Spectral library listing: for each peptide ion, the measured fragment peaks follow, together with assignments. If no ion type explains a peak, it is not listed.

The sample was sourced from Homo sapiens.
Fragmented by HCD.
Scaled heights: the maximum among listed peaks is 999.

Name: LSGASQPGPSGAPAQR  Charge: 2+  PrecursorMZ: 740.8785
129.066 17 <internal-GA>
145.060 16 <internal-SG>
175.119 34 <y1>
198.087 28 <internal-SQ-H2O>
201.123 27 <b2>
216.097 109 <internal-SQ>
240.134 71 <b3-H2O>
258.145 52 <b3>
301.187 45 <a4>
303.130 20 <internal-SGAS>
303.177 15 <y2>
311.170 37 <b4-H2O>
329.181 74 <b4>
392.209 28 <y8²⁺>
398.202 42 <b5-H2O>
416.213 30 <b5>
454.239 26 <y4-NH3>
467.225 31 <internal-PGPSGA>
469.244 105 <y10²⁺>
471.266 127 <y4>
481.239 16 <internal-PSGAPA>
524.268 21 <y11-H2O²⁺>
526.265 28 <b6-H2O>
544.271 54 <b6>
599.326 54 <y6>
686.353 18 <y7>
783.410 110 <y8>
840.431 136 <y9>
920.455 40 <y10-NH3>
937.483 999 <y10>
1048.514 29 <y11-NH3>
1065.539 39 <y11>
1152.575 67 <y12>
Certainty: secure, 99%

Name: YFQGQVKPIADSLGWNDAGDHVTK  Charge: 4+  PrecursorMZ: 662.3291
120.081 177 <imm. F>
129.102 200 <y1-H2O>
130.086 35 <y1-NH3>
136.076 552 <imm. Y>
147.113 60 <y1>
159.092 265 <imm. W>
183.149 62 <internal-PI-CO>
186.088 51 <internal-QG>
211.144 32 <internal-PI>
216.114 42 <internal-GW-CO>
228.171 35 <internal-VK>
230.078 34 <internal-ND>
244.109 83 <internal-GW>
248.161 120 <y2>
276.134 45 <internal-FQ>
282.181 29 <internal-PIA>
283.144 999 <a2>
311.139 219 <b2>
314.147 40 <internal-QGQ>
347.229 52 <y3>
364.191 40 <y7²⁺>
397.209 83 <internal-PIAD>
413.214 33 <internal-QGQV>
439.198 74 <b3>
473.178 27 <internal-GWND>
478.726 36 <y9²⁺>
484.290 135 <y4>
571.765 40 <y10²⁺>
600.275 109 <y11²⁺>
656.337 178 <y6>
706.324 28 <b6-NH3>
723.345 79 <b6>
727.374 183 <y7>
736.708 75 <y21³⁺>
779.391 129 <y22³⁺>
793.365 31 <y15²⁺>
793.864 33 <y15²⁺ 13C>
828.419 43 <y23³⁺>
842.403 197 <y8>
898.430 89 <y17²⁺>
956.443 214 <y9>
1142.522 54 <y10>
1182.522 31 <y11-NH3>
1199.543 135 <y11>
Certainty: secure, 99%